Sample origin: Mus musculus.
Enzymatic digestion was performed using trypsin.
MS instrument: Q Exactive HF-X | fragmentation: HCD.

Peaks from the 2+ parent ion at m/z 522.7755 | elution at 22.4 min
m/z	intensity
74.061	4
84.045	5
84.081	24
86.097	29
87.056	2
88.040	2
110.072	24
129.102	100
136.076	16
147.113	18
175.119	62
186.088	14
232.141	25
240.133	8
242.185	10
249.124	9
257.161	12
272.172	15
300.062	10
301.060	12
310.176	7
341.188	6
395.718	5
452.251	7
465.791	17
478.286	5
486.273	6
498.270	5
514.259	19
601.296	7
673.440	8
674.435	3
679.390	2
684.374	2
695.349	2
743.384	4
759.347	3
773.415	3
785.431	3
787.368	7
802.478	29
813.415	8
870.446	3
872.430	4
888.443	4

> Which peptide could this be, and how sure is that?
RDTIPTEGR (prob. 99%)

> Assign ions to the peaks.
- 74.061: immonium T
- 84.045: immonium E-H2O
- 86.097: immonium L/I
- 88.040: immonium D
- 175.119: y1
- 232.141: y2
- 486.273: b4
- 514.259: p-NH3 2+
- 684.374: b6
- 773.415: y7
- 813.415: b7
- 870.446: b8
- 888.443: y8

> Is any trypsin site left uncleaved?
Uncut after R1; total 1.

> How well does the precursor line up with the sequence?
By calculation the m/z is 522.7753, which means an error of +0.5 ppm.

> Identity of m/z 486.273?
The ion at m/z 486.273 is b4, corresponding to the first 4 residues (RDTI), charge 1+.

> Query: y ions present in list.
y1, y2, y7 and y8.